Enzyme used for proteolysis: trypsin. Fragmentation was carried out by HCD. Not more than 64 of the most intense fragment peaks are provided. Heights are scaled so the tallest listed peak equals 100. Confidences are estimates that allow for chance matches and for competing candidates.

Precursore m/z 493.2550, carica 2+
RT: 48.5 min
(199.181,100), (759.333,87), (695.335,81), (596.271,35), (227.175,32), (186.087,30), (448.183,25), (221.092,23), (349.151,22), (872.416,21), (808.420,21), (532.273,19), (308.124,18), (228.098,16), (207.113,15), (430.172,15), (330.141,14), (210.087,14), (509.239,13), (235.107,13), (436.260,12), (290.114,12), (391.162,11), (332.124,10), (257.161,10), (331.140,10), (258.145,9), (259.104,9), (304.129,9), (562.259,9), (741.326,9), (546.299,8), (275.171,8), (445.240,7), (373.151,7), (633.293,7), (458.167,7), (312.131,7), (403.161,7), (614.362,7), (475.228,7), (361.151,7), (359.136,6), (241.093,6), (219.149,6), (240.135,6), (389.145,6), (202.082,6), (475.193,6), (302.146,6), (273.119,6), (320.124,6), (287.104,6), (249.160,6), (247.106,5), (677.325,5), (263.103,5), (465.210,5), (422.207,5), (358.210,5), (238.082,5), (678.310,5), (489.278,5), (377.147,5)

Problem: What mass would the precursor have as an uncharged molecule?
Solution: Evaluating 2 × (m/z − 1.00728) gives 984.495 Da.

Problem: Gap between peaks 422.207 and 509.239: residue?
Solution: The gap amounts to 87.032; the matching residue is serine (S) at residue mass 87.032.

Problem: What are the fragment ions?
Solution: 199.181 is a2 | 227.175 is b2 | 257.161 is y2-H2O | 258.145 is y2-NH3 | 275.171 is y2 | 358.210 is y3-CH4SO | 422.207 is y3 | 445.240 is y4-CH4SO | 509.239 is y4 | 532.273 is y5-CH4SO | 596.271 is y5 | 695.335 is y6-CH4SO | 741.326 is y6-H2O | 759.333 is y6 | 808.420 is y7-CH4SO | 872.416 is y7

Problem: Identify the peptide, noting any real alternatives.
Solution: ILYSSM(+15.99)QK
Estimated confidence: near certain

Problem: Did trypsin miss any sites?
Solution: No missed cleavages.

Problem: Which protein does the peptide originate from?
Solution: Protein TolB homolog (CT0636, Q8KEQ0), residues 348 to 355.